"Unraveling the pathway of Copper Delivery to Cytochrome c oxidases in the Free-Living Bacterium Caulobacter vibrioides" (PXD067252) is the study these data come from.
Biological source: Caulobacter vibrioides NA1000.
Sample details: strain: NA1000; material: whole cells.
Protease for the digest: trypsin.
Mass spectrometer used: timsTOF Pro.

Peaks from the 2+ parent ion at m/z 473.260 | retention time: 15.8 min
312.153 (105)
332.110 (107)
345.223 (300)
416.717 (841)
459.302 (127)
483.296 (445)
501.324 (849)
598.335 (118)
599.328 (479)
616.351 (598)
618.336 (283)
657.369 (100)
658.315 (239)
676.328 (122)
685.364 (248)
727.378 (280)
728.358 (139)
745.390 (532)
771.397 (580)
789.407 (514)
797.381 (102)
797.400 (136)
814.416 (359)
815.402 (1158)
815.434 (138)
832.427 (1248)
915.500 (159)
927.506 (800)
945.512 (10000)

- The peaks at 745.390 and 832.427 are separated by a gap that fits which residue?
  The distance between the peaks is 87.037, which fits the residue mass of serine (S), 87.032.

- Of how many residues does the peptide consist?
  Its length is 8 residues.

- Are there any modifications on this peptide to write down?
  Negative.

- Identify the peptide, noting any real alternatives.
  ISEDGLRR
Confidence: high

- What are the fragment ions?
  312.15 b3-H2O
332.11 internal-SED
416.72 y7++
501.32 y4
598.34 y5-H2O
599.33 y5-NH3
616.35 y5
727.38 y6-H2O
745.39 y6
771.40 b7
814.42 y7-H2O
815.40 y7-NH3
832.43 y7
945.51 prec

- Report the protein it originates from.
  Glucokinase (glk, B8GXA8), residues 89 to 96.

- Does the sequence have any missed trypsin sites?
  1 missed, following R7.